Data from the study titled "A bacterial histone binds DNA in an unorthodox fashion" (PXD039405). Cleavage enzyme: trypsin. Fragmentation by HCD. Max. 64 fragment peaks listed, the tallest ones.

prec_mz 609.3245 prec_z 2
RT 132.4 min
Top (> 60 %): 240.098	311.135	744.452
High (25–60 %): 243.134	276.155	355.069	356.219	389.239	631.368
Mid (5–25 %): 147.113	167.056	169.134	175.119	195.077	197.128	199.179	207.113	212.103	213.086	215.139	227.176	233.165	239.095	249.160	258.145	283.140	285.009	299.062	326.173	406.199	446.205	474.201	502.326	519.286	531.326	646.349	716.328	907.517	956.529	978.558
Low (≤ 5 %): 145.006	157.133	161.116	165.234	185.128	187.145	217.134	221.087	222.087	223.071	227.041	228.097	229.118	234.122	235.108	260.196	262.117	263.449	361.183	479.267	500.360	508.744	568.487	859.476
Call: [Gln->pyro-Glu]-QQAYLELIEK - 99%
Modifications: cyclisation to pyroglutamate on the N-terminus | Chemical formula: C56H88N12O18 | Precursor error: +0.4 ppm | Bond coverage: 8 of 9 | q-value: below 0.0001 | Precursor neutral mass: 1216.634 Da | Stretches of unproven order: Q1-Q2
Identified fragments:
311.135	b3+
240.098	b2+
744.452	y6+
631.368	y5+
243.134	internal LE
276.155	y2+
389.239	y3+
356.219	internal LEL
258.145	y2-H2O+
907.517	y7+
207.113	internal AY-CO
502.326	y4+
147.113	y1+
474.201	b4+
446.205	a4+
519.286	internal YLEL
212.103	a2+
978.558	y8+
215.139	internal LE-CO
406.199	internal YLE
227.176	internal LI
283.140	a3+
716.328	b6+
199.179	internal LI-CO
235.108	internal AY
223.071	b2-NH3+
222.087	b2-H2O+